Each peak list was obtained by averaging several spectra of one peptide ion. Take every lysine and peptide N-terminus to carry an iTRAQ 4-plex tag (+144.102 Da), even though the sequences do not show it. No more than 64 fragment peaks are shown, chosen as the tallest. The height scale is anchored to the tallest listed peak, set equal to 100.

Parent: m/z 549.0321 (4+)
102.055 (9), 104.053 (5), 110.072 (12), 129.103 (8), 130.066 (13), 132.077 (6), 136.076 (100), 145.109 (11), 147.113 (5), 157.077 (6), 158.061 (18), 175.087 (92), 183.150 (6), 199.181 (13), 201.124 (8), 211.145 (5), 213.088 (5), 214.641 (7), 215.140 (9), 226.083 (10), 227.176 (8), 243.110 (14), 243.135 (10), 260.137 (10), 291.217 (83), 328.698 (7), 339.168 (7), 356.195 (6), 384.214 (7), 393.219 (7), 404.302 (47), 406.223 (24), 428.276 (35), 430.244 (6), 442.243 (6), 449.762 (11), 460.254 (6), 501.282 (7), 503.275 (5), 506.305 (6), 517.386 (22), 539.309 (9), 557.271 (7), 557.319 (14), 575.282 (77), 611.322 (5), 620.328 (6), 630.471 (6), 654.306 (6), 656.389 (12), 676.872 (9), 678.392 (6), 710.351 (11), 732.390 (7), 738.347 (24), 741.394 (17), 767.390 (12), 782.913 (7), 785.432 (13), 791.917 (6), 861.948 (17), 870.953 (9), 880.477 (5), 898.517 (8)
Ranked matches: {"DLSDYW(+15.99)NQLLEVEHK": "99%"}
Modifications: oxidation on W6 | Elemental formula: C93[13C]6H149N23[15N]2O31 | Share of listed intensity explained: 57% | Protein's organism: Plasmodium falciparum
Fragment matches: 136.076 imm. Y, 291.217 y1, 575.282 b4, 428.276 y2, 738.347 b5, 243.110 int NQ, 557.319 y3, 785.432 y5, 199.181 int LL-CO, 656.389 y4, 110.072 imm. H, 710.351 a5, 449.762 y6^2, 145.109 tag ion, 260.137 b1, 243.135 int LE, 102.055 imm. E, 539.309 y3-H2O, 215.140 int LE-CO, 898.517 y6, 201.124 int LS, 227.176 int LL, 214.641 y2^2, 328.698 y4^2, 393.219 y5^2, 384.214 y5-H2O^2, 557.271 b4-H2O, 442.243 b3-H2O, 460.254 b3, 356.195 int NQL, 506.305 y7^2

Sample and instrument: Taxon: Plasmodium falciparum. Precursor fragmentation: HCD.